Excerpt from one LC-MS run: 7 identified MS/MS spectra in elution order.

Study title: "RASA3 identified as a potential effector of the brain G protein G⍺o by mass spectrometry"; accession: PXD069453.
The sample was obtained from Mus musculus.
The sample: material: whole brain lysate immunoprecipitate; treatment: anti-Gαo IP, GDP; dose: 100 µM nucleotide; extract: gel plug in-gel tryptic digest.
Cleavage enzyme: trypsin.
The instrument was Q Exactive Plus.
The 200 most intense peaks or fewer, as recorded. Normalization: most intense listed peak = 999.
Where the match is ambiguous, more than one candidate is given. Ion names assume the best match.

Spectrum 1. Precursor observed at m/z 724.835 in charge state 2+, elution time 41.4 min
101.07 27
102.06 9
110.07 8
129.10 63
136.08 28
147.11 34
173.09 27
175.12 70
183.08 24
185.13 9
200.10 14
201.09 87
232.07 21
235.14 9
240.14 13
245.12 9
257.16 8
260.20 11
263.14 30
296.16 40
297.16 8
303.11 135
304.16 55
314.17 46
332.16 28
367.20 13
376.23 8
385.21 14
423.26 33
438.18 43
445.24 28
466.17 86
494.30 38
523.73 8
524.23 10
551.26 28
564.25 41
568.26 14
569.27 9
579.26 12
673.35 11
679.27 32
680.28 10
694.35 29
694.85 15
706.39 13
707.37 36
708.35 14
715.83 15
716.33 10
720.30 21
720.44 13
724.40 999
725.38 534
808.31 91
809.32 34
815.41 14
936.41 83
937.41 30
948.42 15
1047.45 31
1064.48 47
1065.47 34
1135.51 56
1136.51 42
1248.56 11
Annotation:
101.07  Q immonium
102.06  a1
173.09  a2
175.12  y1
183.08  b2-H2O
185.13  internal AL
200.10  internal AQ
201.09  b2
257.16  internal QK
296.16  b3-H2O
297.16  b3-H2O M+1
304.16  y2
314.17  b3
367.20  b4-H2O
385.21  b4
523.73  y8-H2O²⁺
524.23  y8-NH3²⁺
564.25  y4
568.26  y9²⁺
679.27  y5
680.28  y5 M+1
715.83  prec-H2O²⁺
716.33  prec-H2O²⁺ M+1
808.31  y6
809.32  y6 M+1
936.41  y7
937.41  y7 M+1
1047.45  y8-NH3
1064.48  y8
1135.51  y9
1136.51  y9 M+1
Potential peptides:
* EALAQKEDMEER | 99%

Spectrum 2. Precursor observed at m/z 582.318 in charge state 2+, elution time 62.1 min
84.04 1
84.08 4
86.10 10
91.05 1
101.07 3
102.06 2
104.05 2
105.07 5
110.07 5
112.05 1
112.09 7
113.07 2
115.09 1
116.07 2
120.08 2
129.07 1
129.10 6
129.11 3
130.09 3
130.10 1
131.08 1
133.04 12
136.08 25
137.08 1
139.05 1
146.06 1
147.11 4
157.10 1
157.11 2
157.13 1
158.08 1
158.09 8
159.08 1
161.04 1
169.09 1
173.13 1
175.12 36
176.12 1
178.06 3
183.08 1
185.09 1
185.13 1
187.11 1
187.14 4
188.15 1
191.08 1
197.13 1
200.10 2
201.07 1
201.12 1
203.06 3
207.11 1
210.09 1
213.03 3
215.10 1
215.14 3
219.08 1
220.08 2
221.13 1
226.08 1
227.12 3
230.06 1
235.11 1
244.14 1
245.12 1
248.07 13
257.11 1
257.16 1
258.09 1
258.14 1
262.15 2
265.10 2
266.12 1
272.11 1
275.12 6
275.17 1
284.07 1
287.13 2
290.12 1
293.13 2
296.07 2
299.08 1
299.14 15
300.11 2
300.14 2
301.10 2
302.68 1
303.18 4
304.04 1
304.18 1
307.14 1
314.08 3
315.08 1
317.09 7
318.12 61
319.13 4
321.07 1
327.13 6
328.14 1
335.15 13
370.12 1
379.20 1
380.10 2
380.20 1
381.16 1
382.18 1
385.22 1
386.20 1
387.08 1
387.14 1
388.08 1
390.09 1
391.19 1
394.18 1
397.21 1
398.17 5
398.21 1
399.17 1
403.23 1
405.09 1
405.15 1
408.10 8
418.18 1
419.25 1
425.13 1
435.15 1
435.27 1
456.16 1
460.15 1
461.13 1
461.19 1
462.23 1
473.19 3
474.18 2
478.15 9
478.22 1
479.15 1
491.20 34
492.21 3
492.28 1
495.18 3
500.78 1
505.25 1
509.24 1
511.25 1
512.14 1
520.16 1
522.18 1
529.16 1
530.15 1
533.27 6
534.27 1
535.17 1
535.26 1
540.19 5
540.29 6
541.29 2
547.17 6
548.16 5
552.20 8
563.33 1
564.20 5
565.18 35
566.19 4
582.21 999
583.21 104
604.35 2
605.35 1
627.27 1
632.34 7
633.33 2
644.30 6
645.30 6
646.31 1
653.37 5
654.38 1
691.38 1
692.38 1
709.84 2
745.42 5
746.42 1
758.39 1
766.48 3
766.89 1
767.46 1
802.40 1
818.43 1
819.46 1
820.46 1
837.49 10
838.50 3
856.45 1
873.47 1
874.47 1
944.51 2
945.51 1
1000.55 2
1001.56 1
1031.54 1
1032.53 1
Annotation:
84.04  Q-NH3 immonium
84.08  K-NH3 immonium
86.10  L/I immonium
101.07  Q immonium
110.07  H immonium
129.10  y1-H2O
130.09  y1-NH3
136.08  Y immonium
137.08  Y immonium M+1
147.11  y1
257.16  y2-H2O
258.14  y2-NH3
275.17  y2
299.14  a2
300.14  a2 M+1
327.13  b2
328.14  b2 M+1
385.22  y3-H2O
386.20  y3-NH3
398.17  b3
399.17  b3 M+1
403.23  y3
419.25  y7²⁺
500.78  y8²⁺
511.25  b4
540.29  y4
541.29  y4 M+1
653.37  y5
654.38  y5 M+1
837.49  y7
838.50  y7 M+1
1000.55  y8
1001.56  y8 M+1
Potential peptides:
* YYALLHQQK | 90%

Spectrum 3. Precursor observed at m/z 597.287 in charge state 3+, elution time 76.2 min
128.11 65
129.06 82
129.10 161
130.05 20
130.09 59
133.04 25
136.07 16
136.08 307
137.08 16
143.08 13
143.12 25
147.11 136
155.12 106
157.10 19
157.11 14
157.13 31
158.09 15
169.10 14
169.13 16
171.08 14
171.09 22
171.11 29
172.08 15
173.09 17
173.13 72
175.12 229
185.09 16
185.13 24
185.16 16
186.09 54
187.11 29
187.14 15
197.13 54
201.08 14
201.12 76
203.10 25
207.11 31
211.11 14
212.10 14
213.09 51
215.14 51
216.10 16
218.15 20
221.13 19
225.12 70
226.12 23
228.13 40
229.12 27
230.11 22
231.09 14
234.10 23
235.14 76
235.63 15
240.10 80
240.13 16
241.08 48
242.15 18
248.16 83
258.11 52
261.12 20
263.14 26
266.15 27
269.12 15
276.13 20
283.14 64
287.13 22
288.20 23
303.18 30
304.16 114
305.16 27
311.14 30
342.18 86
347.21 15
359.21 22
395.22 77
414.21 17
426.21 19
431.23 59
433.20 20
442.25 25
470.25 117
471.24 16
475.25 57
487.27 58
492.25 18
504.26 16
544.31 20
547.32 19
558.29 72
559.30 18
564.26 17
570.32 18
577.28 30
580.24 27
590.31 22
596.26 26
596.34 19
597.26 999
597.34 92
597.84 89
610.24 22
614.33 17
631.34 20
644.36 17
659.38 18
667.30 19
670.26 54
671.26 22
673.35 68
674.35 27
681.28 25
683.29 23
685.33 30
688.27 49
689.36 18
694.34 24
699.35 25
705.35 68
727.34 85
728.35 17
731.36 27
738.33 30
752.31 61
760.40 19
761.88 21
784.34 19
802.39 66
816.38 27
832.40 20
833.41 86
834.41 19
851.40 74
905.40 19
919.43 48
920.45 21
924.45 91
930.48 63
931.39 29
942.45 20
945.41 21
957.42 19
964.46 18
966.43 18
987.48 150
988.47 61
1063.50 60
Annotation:
129.10  y1-H2O
130.09  y1-NH3
136.08  Y immonium
137.08  Y immonium M+1
147.11  y1
235.63  b4²⁺
248.16  y2
342.18  b3
395.22  y3
442.25  a4
470.25  b4
558.29  y4
699.35  a6
705.35  y5
727.34  b6
728.35  b6 M+1
816.38  y6-NH3
833.41  y6
834.41  y6 M+1
1063.50  y8
Potential peptides:
* RANQQETEQFYFTK | 99%

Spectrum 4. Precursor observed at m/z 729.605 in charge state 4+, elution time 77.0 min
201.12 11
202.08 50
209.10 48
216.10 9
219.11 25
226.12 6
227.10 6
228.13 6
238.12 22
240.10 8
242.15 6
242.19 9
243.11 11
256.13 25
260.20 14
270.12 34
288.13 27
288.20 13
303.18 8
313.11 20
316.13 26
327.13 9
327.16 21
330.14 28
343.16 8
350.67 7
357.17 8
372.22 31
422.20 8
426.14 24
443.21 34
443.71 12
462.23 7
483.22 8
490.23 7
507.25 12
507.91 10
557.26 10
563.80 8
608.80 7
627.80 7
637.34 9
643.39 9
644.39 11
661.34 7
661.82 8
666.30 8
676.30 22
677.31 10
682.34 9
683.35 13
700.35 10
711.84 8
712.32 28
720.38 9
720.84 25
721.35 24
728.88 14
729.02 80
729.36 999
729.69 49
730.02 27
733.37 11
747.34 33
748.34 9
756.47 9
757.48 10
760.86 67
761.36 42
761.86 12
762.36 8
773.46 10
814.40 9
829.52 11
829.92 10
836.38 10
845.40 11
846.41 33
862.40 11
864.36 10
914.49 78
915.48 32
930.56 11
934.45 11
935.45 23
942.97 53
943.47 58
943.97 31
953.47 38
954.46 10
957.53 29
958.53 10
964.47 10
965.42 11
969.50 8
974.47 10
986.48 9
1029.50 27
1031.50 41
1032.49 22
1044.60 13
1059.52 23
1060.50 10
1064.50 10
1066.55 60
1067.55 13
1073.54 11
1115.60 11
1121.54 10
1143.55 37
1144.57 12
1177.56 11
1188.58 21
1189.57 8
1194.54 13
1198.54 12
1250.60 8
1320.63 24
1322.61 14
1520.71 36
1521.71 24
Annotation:
202.08  b2
238.12  internal PTG-H2O
256.13  internal PTG
313.11  b3-NH3
327.16  internal PTGA
330.14  b3
343.16  internal PSSA
490.23  internal PTGAY
661.82  y13²⁺
676.30  y6
677.31  y6 M+1
683.35  y7-CH4SO
712.32  y14²⁺
747.34  y7
748.34  y7 M+1
760.86  y15²⁺
761.36  y15²⁺ M+1
761.86  y15²⁺ M+2
762.36  y15²⁺ M+3
846.41  y8
934.45  b19-NH3²⁺
974.47  y9
1031.50  y10
1064.50  y21-NH3²⁺
1194.54  y11
1322.61  y13
1520.71  y15
1521.71  y15 M+1
Potential peptides:
* SNQPSSAVHSSTVIPTGAYGQVAHSM[+15.9949]ASK | 90%

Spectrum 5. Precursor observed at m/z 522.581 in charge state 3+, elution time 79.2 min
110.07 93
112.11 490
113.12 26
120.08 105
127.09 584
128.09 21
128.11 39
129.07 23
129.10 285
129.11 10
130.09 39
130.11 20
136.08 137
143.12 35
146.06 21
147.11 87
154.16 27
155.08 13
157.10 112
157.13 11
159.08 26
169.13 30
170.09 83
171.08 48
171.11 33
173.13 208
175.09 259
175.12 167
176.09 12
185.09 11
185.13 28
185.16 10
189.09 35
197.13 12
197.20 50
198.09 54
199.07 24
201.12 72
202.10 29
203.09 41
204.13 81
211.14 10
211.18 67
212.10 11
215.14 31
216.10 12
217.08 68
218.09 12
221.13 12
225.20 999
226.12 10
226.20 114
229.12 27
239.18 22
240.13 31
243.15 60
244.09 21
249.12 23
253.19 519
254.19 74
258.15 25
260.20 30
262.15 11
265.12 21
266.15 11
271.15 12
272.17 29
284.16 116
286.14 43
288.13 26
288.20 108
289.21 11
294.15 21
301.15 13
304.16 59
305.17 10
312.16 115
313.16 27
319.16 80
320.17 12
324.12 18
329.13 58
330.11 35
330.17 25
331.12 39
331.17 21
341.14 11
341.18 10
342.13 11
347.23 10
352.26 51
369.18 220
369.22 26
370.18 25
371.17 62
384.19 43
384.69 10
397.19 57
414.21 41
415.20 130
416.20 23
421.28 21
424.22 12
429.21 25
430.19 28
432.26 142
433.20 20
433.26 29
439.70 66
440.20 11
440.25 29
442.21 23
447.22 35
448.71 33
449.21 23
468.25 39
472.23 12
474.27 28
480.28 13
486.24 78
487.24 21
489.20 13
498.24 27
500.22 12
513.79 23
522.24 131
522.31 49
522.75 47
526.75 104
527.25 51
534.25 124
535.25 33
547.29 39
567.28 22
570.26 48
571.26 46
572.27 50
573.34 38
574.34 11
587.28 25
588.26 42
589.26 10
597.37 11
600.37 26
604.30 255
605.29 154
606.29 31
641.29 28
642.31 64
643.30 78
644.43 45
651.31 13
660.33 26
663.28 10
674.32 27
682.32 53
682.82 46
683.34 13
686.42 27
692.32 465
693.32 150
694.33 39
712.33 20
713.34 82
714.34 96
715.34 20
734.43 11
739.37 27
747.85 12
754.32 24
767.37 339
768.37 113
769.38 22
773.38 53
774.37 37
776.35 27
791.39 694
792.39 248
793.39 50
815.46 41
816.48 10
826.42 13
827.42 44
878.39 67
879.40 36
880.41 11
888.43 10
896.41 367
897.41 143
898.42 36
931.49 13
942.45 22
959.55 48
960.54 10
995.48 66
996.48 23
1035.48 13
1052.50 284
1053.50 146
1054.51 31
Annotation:
110.07  H immonium
129.11  R immonium
169.13  a2
175.12  y1
197.13  b2
226.12  b4-NH3²⁺
284.16  a3
294.15  b3-H2O
304.16  y2
305.17  y2 M+1
312.16  b3
313.16  b3 M+1
384.19  b7²⁺
384.69  b7²⁺ M+1
439.70  y8-H2O²⁺
440.20  y8-H2O²⁺ M+1
448.71  y8²⁺
449.21  y8²⁺ M+1
468.25  b4
712.33  y6
739.37  a7
767.37  b7
768.37  b7 M+1
769.38  b7 M+2
896.41  y8
897.41  y8 M+1
898.42  y8 M+2
Potential peptides:
* VPDRDSPSHSSPER | 90%

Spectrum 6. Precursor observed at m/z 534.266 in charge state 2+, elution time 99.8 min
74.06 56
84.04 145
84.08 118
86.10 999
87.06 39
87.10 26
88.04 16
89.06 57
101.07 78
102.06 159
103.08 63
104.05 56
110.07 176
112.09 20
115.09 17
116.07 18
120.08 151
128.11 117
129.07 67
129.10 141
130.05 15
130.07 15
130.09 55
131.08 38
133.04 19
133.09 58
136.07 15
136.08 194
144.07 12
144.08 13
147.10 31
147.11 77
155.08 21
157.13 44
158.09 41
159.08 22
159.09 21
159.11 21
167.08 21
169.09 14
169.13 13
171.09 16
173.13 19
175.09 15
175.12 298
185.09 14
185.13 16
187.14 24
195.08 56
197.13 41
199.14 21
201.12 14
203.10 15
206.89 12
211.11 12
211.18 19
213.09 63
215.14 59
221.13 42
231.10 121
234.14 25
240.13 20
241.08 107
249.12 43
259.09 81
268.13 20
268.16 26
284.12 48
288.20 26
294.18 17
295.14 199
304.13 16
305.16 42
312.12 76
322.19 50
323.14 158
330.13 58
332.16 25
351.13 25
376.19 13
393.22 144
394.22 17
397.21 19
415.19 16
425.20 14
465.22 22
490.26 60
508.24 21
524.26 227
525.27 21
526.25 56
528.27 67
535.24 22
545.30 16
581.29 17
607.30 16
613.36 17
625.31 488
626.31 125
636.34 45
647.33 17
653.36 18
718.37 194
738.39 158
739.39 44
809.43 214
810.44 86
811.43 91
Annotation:
74.06  T immonium
84.04  E-H2O immonium
86.10  L/I immonium
87.10  L/I immonium M+1
102.06  a1
104.05  M immonium
112.09  R-NH3 immonium
120.08  F immonium
157.13  internal AL-CO
158.09  y1-NH3
175.12  y1
185.13  internal AL
187.14  internal LT-CO
197.13  internal LT-H2O
215.14  internal LT
231.10  a2
241.08  b2-H2O
259.09  b2
304.13  internal TMA
305.16  y2-NH3
312.12  b3-H2O
322.19  y2
330.13  b3
376.19  y3-NH3
393.22  y3
394.22  y3 M+1
425.20  b4-H2O
524.26  y4
525.27  y4 M+1
526.25  b5-H2O
607.30  y5-H2O
625.31  y5
626.31  y5 M+1
738.39  y6
809.43  y7
810.44  y7 M+1
Potential peptides:
* EEALTMAFR | 99%

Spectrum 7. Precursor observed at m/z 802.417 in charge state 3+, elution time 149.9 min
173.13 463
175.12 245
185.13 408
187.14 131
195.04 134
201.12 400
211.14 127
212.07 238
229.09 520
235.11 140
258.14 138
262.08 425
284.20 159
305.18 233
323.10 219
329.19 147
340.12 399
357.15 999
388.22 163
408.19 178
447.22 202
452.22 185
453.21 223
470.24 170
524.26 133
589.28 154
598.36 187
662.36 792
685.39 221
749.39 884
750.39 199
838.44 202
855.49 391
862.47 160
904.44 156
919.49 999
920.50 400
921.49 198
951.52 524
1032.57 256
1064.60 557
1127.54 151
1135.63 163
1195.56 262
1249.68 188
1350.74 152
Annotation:
173.13  internal IS-CO
185.13  internal LA
201.12  internal IS
211.14  internal PI
212.07  b2-NH3
229.09  b2
258.14  internal EK
284.20  internal LGI
305.18  y3
340.12  b3-NH3
357.15  b3
388.22  y4-CH4SO
447.22  internal LAFD
452.22  y4
453.21  b4-NH3
470.24  b4
662.36  y6
685.39  y7-CH4SO
749.39  y7
855.49  y9-CH4SO
862.47  y8
919.49  y9
920.50  y9 M+1
1032.57  y10
Potential peptides:
* NNQLAFDIAEKELGISPIM[+15.9949]TGK | 90%